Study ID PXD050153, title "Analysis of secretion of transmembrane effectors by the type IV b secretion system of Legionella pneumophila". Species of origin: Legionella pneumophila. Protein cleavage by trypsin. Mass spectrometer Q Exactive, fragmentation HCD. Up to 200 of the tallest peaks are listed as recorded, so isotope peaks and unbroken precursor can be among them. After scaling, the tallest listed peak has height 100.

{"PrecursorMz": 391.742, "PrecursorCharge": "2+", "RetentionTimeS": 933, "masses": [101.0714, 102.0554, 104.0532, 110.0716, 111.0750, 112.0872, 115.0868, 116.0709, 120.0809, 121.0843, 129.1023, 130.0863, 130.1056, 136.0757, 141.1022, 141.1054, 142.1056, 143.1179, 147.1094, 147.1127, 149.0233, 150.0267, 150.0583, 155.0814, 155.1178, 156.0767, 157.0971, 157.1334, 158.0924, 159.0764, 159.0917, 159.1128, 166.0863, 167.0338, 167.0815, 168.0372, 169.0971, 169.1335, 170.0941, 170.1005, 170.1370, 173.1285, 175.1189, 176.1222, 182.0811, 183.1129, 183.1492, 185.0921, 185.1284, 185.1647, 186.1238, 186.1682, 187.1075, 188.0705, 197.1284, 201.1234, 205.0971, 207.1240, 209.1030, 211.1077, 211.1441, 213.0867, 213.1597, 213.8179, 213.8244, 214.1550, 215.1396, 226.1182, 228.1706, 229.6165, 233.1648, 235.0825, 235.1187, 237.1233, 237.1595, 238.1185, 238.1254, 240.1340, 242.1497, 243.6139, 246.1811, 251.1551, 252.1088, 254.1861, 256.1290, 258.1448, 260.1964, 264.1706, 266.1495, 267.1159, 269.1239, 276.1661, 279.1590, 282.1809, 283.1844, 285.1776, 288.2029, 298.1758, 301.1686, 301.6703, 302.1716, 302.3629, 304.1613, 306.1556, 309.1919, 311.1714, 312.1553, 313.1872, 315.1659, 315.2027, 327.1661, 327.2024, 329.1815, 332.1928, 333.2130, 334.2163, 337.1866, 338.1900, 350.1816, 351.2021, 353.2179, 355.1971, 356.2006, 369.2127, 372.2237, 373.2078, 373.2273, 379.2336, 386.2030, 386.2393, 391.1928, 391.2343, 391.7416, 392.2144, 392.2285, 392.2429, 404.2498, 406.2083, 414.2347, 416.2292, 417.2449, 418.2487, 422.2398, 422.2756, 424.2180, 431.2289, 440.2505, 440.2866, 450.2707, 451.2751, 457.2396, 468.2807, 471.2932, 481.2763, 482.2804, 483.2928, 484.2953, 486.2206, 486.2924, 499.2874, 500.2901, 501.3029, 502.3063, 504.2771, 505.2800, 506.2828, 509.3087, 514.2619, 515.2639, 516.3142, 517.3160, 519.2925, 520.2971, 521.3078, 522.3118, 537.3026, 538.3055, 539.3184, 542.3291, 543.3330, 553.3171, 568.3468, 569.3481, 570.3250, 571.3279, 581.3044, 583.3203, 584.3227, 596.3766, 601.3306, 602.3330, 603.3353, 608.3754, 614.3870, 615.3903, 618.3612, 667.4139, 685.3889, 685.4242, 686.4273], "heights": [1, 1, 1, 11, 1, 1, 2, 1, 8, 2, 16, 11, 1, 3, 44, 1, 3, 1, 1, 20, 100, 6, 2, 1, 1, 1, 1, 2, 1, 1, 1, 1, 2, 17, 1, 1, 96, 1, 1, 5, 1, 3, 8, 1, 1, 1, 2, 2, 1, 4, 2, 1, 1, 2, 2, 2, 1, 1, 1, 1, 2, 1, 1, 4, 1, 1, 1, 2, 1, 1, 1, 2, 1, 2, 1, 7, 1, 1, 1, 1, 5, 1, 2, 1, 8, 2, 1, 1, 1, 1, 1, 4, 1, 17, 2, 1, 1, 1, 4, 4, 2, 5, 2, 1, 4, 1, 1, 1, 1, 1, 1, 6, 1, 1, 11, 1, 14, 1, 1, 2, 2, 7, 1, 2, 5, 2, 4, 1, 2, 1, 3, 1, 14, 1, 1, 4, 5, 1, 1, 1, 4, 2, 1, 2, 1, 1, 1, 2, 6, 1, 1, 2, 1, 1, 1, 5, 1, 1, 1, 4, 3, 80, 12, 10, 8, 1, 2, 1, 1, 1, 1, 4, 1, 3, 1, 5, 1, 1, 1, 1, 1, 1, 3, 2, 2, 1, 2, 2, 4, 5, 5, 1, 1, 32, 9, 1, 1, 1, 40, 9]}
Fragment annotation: y1-H2O = 129.1023, y1-NH3 = 130.0863, y1-H2O iso1 = 130.1056, a2 = 141.1022, a2 iso1 = 142.1056, y1 = 147.1127, AL-CO internal = 157.1334, AS internal = 159.0764, SV-CO internal = 159.1128, b2 = 169.0971, b2 iso1 = 170.1005, LP-CO internal = 183.1492, AL internal = 185.1284, SV internal = 187.1075, LP internal = 211.1441, y2-H2O = 228.1706, PAS-H2O internal = 238.1185, ASV-H2O internal = 240.1340, y5-H2O++ = 242.1497, y2 = 246.1811, y5++ = 251.1551, a3 = 254.1861, PAS internal = 256.1290, ASV internal = 258.1448, b3-H2O = 264.1706, b3 = 282.1809, b3 iso1 = 283.1844, y3-H2O = 315.2027, y3 = 333.2130, y3 iso1 = 334.2163, ALPA internal = 353.2179, PASV internal = 355.1971, PASV internal iso1 = 356.2006, LPAS internal = 369.2127, b4 = 379.2336, y4-H2O = 386.2393, precursor++ = 391.7416, precursor++ iso1 = 392.2429, y4 = 404.2498, a5 = 422.2756, b5 = 450.2707, b5 iso1 = 451.2751, y5-H2O = 483.2928, y5-H2O iso1 = 484.2953, y5 = 501.3029, y5 iso1 = 502.3063, a6 = 509.3087, b6-H2O = 519.2925, b6-H2O iso1 = 520.2971, b6 = 537.3026, b6 iso1 = 538.3055, y6-H2O = 596.3766, y6 = 614.3870, y6 iso1 = 615.3903, b7-H2O = 618.3612, y7-H2O = 667.4139, y7 = 685.4242, y7 iso1 = 686.4273
Rank 1: PALPASVK
ID confidence: high
PTMs: none
Bonds covered: 7 of 7
Precursor neutral mass: 781.469 Da
Residues the ladder does not order: none